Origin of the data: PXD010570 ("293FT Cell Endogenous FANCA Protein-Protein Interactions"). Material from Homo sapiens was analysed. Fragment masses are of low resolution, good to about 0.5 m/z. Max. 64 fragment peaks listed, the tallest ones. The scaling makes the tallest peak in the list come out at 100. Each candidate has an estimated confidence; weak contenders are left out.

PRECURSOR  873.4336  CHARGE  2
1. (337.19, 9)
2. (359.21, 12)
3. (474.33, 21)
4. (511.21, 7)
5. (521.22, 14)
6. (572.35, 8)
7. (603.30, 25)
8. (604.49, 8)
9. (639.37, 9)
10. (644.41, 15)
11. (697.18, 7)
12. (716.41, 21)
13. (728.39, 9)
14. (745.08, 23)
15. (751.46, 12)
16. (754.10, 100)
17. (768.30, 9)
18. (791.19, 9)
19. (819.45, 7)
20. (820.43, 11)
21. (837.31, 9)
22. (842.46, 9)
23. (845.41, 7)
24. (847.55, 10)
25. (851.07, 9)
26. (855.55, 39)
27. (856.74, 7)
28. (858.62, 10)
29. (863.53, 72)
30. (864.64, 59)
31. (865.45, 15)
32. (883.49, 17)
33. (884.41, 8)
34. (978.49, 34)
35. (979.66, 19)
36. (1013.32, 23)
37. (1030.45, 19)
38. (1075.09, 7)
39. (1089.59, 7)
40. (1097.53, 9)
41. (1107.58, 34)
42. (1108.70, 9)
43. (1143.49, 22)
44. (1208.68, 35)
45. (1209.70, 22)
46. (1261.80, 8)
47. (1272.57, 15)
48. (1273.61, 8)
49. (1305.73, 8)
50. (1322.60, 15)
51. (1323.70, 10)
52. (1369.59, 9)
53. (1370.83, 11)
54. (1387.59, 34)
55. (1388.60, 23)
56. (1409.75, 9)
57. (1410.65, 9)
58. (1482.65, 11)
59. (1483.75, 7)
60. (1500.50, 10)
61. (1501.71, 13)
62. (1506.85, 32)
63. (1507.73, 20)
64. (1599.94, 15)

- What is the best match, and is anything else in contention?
  (-17.03)-QKPSNTEDFIEDIVK
P(correct): 0.99

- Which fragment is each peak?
  359.21 -> y3 | 474.33 -> y4 | 603.30 -> y5 | 716.41 -> y6 | 863.53 -> y7 | 978.49 -> y8 | 1107.58 -> y9 | 1208.68 -> y10 | 1322.60 -> y11 | 1409.75 -> y12 | 1506.85 -> y13 | 754.10 -> y13^2 | 337.19 -> b3 | 639.37 -> b6 | 768.30 -> b7 | 883.49 -> b8 | 1030.45 -> b9 | 1143.49 -> b10 | 572.35 -> b10^2 | 1272.57 -> b11 | 1387.59 -> b12 | 845.41 -> y7-H2O | 1089.59 -> y9-H2O | 521.22 -> b5-NH3 | 1013.32 -> b9-NH3 | 1369.59 -> b12-H2O | 1482.65 -> b13-H2O | 604.49 -> y5 13C | 884.41 -> b8 13C | 979.66 -> y8 13C | 1108.70 -> y9 13C | 1209.70 -> y10 13C | 1273.61 -> b11 13C | 1323.70 -> y11 13C | 1388.60 -> b12 13C | 1410.65 -> y12 13C | 1507.73 -> y13 13C

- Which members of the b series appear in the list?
  b3, b6, b7, b8, b9, b10, b11 and b12.

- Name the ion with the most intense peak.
  The peak at m/z 754.10 is the ion y13^2, which here means the last 13 residues (PSNTEDFIEDIVK), charge 2+.